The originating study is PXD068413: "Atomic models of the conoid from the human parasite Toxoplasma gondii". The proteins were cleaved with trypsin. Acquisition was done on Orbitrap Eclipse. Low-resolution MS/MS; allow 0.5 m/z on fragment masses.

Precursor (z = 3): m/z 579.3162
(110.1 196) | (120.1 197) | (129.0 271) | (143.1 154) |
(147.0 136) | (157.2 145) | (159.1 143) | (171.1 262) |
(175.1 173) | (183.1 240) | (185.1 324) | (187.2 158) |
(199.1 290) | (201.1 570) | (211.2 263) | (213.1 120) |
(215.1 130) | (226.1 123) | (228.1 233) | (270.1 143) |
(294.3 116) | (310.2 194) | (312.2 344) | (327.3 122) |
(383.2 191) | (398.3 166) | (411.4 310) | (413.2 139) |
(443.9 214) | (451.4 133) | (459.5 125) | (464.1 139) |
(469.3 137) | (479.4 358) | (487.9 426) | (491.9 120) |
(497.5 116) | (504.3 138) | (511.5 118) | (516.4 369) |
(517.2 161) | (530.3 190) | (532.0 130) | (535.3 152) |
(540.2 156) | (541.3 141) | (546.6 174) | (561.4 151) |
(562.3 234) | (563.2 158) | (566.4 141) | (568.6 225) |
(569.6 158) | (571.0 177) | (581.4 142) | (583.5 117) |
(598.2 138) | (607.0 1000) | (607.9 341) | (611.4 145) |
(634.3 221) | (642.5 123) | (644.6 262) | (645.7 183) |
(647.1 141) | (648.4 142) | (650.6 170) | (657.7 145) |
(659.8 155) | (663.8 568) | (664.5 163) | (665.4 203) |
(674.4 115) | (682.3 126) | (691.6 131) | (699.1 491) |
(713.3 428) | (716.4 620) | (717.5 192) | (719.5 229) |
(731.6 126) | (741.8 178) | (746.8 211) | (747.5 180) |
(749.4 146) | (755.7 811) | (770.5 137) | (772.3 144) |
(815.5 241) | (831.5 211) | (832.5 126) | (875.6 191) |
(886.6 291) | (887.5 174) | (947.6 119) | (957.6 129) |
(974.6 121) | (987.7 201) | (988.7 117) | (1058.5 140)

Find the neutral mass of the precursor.
1734.927 Da [(m/z − 1.00728) × 3].

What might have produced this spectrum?
TPLVLGPTAAVHPC(cam)FR (confidence 0.99)

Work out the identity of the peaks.
ion	m/z
immonium H	110.1
immonium F	120.1
y1-H2O	157.2
y1	175.1
b2	199.1
b3-H2O	294.3
b3	312.2
b4	411.4
y8^2	479.4
y4-NH3	562.3
b6	581.4
y11^2	607.0
y12^2	663.8
b14-H2O^2	699.1
y13^2	713.3
y5	716.4
y5 M+1	717.5
y6	815.5
y7	886.6
y7 M+1	887.5
y8	957.6
y9	1058.5